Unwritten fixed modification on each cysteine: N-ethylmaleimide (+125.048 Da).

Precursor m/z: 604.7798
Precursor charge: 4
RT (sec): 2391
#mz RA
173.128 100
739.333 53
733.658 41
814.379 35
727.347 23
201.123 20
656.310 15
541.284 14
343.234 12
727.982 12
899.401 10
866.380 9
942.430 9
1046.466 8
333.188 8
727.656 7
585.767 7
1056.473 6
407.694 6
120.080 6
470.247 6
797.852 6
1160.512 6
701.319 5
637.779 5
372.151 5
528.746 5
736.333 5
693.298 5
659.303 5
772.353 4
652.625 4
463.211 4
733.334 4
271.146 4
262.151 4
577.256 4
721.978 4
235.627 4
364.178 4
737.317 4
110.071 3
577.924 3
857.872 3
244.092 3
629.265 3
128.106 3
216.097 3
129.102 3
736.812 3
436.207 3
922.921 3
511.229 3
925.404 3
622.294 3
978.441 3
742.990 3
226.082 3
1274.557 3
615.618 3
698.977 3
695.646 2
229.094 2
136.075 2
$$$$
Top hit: TVNEQLHNYFNNQSADAHASR - 99%
Modifications: none
Monoisotopic mass: 2415.0952 Da
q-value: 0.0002
Protein: FGENESH: predicted gene_16.117 protein (SEY1, A0A0K3CRV0)
Location: 815-835
Protein's organism: Rhodotorula toruloides
Neutral mass: 2415.090 Da
Order not fixed by the main ion series: E4-Q5, N8-Y9, S20-R21
Explained peaks: 262.151: y2 | 333.188: y3 | 470.247: y4 | 235.627: y4(2+) | 541.284: y5 | 271.146: y5(2+) | 656.310: y6 | 727.347: y7 | 364.178: y7(2+) | 814.379: y8 | 407.694: y8(2+) | 942.430: y9 | 1056.473: y10 | 528.746: y10(2+) | 585.767: y11(2+) | 659.303: y12(2+) | 797.852: y14(2+) | 866.380: y15(2+) | 577.924: y15(3+) | 922.921: y16(2+) | 615.618: y16(3+) | 701.319: y18(3+) | 739.333: y19(3+) | 772.353: y20(3+) | 201.123: b2 | 925.404: y9-17 | 463.211: y9-17(2+) | 577.256: y11-17(2+) | 857.872: y15-17(2+) | 978.441: y17-17(2+) | 173.128: a2 | 216.097: internal-QS | 226.082: internal-NE-18 | 229.094: internal-NN | 244.092: internal-NE | 372.151: internal-NEQ | 110.071: immonium H | 120.080: immonium F | 136.075: immonium Y

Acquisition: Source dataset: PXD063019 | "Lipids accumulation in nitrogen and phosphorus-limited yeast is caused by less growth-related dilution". Species listed for the study: Yarrowia lipolytica and Rhodotorula toruloides. Recorded for this sample: strain: IFO0880; material: cells; method: label-free data-dependent acquisition, Orbitrap Fusion Lumos. Digested with trypsin. Fragmentation was done with HCD.